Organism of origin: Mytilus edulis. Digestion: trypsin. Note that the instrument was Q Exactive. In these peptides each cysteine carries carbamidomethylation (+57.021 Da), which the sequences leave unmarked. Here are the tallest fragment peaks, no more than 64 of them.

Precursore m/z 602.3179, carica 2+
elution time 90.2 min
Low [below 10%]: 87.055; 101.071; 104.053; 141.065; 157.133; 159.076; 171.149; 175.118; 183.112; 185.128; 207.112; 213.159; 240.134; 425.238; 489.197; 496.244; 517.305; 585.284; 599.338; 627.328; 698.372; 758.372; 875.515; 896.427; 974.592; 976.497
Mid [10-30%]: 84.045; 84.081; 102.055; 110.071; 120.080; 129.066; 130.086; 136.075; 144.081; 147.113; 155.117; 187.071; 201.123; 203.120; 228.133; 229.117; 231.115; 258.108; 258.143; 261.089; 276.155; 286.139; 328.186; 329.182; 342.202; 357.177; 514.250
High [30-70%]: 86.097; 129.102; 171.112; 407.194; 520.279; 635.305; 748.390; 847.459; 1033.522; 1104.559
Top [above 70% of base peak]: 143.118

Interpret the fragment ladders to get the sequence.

In neutral form, the 2+ precursor at m/z 602.3179 has a mass of 1202.621 Da.

With water plus a proton (19.018) as the starting point, the y ladder from the C-terminus reads:
y1 147.113: +128.095 = K
y2 276.155: +129.042 = E
y3 407.194: +131.039 = M
y4 520.279: +113.085 = L/I
y5 635.305: +115.026 = D
y6 748.390: +113.085 = L/I
y7 847.459: +99.069 = V
y8 976.497: +129.038 = E
y9 1033.522: +57.025 = G
y10 1104.559: +71.037 = A
Gap from the last y ion to MH+: 99.07 = V

Start at 1.007 (a proton) and follow the b series from the N-terminus:
b2 171.112: +170.105 = possibly A + V, or G + L/I
b3 228.133: +57.021 = G
b4 357.177: +129.044 = E

For the matched peptide, VAGEVLDIMEK, the calculated mass is 1202.622 Da. The mass differences alone cannot distinguish L from I.

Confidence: 0.99
Ion assignments: 143.118: a2; 171.112: b2; 748.390: y6; 86.097: imm L/I; 1033.522: y9; 847.459: y7; 407.194: y3; 635.305: y5; 520.279: y4; 1104.559: y10; 129.102: y1-H2O; 286.139: int(GEV); 84.081: imm K-NH3; 258.108: int(AGE); 147.113: y1; 228.133: b3; 187.071: int(GE); 276.155: y2; 357.177: b4; 229.117: int(EV); 329.182: a4; 258.143: y2-H2O; 328.186: int(VLD); 102.055: imm E; 129.066: int(AG); 342.202: int(EVL); 130.086: y1-NH3; 84.045: imm E-H2O; 201.123: int(EV-CO); 261.089: int(ME); 976.497: y8; 213.159: int(VL); 104.053: imm M; 159.076: int(GE-CO); 489.197: int(DIME); 101.071: int(AG-CO)